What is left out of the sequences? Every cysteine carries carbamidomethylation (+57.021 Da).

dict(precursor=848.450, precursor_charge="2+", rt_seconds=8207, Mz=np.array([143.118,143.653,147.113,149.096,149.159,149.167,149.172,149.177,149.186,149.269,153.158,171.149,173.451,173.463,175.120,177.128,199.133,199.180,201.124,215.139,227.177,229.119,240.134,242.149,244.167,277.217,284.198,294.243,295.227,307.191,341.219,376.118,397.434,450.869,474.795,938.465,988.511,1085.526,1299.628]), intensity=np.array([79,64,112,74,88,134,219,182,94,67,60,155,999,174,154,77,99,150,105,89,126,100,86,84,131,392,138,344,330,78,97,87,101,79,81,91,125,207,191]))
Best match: LLGIDVFTDIASEFR
Match confidence: probable
Molecular formula: C78H122N18O24
Share of listed intensity explained: 17%
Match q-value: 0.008
Protein: Glutamine--fructose-6-phosphate aminotransferase [isomerizing] (glmS, Q8RG65)
Location: 317-331
Residues whose order the peaks leave open: D5-V6, T8-F14
Interpreted peaks: 175.120: y(1), 199.180: a(2), 227.177: b(2), 284.198: b(3), 938.465: y(8), 1085.526: y(9), 1299.628: y(11)

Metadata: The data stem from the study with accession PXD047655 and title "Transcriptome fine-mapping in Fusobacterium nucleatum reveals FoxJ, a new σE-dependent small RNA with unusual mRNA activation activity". The analysed material came from Fusobacterium nucleatum subsp. nucleatum ATCC 23726. Recorded for this sample: strain: ATCC 23726; material: cells; genome: NZ_CP028109.1. Digestion of the proteins employed trypsin. Instrument used: Orbitrap Fusion. Fragmentation used: HCD.